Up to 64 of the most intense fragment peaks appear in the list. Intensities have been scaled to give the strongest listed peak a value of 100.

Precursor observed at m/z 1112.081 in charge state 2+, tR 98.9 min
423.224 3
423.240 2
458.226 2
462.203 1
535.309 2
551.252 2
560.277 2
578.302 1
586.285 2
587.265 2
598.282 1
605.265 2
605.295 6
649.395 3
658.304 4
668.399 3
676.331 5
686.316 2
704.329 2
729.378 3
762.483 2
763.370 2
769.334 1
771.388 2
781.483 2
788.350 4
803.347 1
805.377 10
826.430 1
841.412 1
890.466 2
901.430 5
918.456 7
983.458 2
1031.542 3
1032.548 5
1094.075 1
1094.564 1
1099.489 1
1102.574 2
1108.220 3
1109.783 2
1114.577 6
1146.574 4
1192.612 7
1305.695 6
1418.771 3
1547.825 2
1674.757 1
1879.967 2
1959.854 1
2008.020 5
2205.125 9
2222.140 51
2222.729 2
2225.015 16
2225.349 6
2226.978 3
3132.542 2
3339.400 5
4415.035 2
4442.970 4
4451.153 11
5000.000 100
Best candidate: TLENFAEIIDADEILLFEK [0.99]
Modified residues: none | Molecular formula: C102H159N21O34 | Share of listed intensity explained: 21% | Backbone bonds with an ion: 11 of 18 | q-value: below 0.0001 | Measured neutral mass: 2222.147 Da
Fragment annotation: 423.224 -> y3; 458.226 -> b4; 605.295 -> b5; 649.395 -> y5; 676.331 -> b6; 762.483 -> y6; 788.350 -> b7-NH3; 805.377 -> b7; 890.466 -> a8; 901.430 -> b8-NH3; 918.456 -> b8; 1031.542 -> b9; 1146.574 -> b10; 1192.612 -> y10; 1305.695 -> y11; 1418.771 -> y12; 1547.825 -> y13; 1879.967 -> y16

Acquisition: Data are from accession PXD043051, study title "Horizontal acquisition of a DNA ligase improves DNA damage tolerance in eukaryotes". Sample from Adineta vaga. The sample: material: whole animal soluble protein extract. The peptides come from proteins digested with trypsin. Instrument: timsTOF Pro.